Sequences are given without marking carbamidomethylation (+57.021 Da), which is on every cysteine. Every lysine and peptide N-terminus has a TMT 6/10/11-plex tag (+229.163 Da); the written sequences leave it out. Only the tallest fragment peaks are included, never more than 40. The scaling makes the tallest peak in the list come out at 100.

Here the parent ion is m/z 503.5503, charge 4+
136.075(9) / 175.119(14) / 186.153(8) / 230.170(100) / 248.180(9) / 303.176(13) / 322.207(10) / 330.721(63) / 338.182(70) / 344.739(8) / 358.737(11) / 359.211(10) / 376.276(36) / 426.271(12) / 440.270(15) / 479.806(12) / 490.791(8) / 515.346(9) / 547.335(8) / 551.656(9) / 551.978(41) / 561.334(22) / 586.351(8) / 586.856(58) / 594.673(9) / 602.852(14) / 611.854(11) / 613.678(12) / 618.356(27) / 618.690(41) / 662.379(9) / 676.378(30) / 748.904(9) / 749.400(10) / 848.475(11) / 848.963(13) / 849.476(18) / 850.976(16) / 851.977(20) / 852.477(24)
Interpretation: EKYEITEQRK [confident]
Formula: C81[13C]12H154N19[15N]3O26
Calculated monoisotopic mass: 2010.1718 Da
Cleavages seen: 7 of 9
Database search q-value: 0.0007
Neutral mass: 2010.172 Da
Order not shown by the fragments: E4-I5, Q8-R9
Fragment ions: intact tag at 230.170 | y3^2+ at 330.721 | y1 at 376.276 | b7^2+ at 676.378 | b5^2+ at 561.334 | b3^2+ at 440.270 | b6-H2O^2+ at 602.852 | b2^2+ at 358.737 | b6^2+ at 611.854 | b1 at 359.211 | y3-NH3^2+ at 322.207 | imm Y at 136.075 | y9^3+ at 551.656 | y2-NH3 at 515.346

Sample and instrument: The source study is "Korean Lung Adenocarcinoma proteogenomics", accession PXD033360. Sample species: Homo sapiens. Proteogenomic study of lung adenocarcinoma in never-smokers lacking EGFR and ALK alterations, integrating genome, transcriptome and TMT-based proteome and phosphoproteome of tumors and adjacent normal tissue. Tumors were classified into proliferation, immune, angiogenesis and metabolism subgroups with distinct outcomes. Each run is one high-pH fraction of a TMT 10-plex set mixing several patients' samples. The sample was digested using trypsin. Instrument used: Q Exactive. Fragmentation used: HCD.